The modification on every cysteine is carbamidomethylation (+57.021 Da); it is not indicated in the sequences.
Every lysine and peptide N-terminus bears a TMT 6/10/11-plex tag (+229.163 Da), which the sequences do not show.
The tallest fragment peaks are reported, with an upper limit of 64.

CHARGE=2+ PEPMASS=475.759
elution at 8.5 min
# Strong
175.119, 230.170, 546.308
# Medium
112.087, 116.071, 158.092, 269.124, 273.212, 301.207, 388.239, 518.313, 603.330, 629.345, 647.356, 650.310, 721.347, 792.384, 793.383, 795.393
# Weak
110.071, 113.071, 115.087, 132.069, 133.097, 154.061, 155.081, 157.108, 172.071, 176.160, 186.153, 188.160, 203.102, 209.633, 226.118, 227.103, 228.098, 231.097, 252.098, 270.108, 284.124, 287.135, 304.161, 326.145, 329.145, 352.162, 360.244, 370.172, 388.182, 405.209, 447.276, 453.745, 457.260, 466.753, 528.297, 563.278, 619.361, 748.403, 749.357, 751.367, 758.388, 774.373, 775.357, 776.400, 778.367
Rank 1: ASSATER - high
Modifications: only the fixed ones
Formula: C35[13C]4H68N11[15N]O15
Explained intensity: 64%
Bonds covered: 5 of 6
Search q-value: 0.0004
What each peak is: y1 at 175.119, b4 at 546.308, whole tag at 230.170, b5 at 647.356, y1-NH3 at 158.092, b5-H2O at 629.345, a4 at 518.313, b1 at 301.207, y6 at 650.310, b2 at 388.239, a1 at 273.212, imm. R-NH3 at 112.087, a3 at 447.276, a5 at 619.361, a6 at 748.403, y3-NH3 at 388.182, y2-NH3 at 287.135, b4-H2O at 528.297, internal TE at 231.097, internal TE-CO at 203.102, b3-H2O at 457.260, b6 at 776.400, y2 at 304.161, y5 at 563.278, y3 at 405.209, y1-H2O at 157.108, a2 at 360.244, p-H2O++ at 466.753, b6-H2O at 758.388

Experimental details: The sample was sourced from Homo sapiens. Recorded for this sample: run type: fraction series; material: cells; fraction: 1. The peptides result from digestion with trypsin. Spectra were recorded on Q Exactive HF using HCD fragmentation.